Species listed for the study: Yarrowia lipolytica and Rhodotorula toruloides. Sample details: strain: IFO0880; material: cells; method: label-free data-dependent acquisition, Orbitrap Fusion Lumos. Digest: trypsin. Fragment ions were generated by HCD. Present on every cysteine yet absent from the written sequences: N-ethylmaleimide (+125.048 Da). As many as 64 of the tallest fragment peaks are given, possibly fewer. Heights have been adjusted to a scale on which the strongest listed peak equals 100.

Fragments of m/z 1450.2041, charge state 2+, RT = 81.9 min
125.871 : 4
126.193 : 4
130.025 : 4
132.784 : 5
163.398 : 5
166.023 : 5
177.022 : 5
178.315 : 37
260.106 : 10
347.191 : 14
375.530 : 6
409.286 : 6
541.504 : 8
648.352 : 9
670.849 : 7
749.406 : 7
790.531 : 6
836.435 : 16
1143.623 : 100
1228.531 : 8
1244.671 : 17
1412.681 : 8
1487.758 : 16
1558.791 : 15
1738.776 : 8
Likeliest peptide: MQLSATDYGNFLANETPPISTSTIAEK (0.90)
Elemental formula: C126H199N31O45S
Precursor mass error: -0.7 ppm
Precursor neutral mass: 2898.394 Da
Residues the ladder does not order: M1-Q2, L3-F11, N14-E15, P17-I19, S22-I24, A25-K27
Assignments: 260.106 = b2; 347.191 = y3; 648.352 = y6; 749.406 = y7; 836.435 = y8; 1143.623 = y11; 1228.531 = b11; 1244.671 = y12; 1487.758 = y14; 1558.791 = y15; 1738.776 = b16-H2O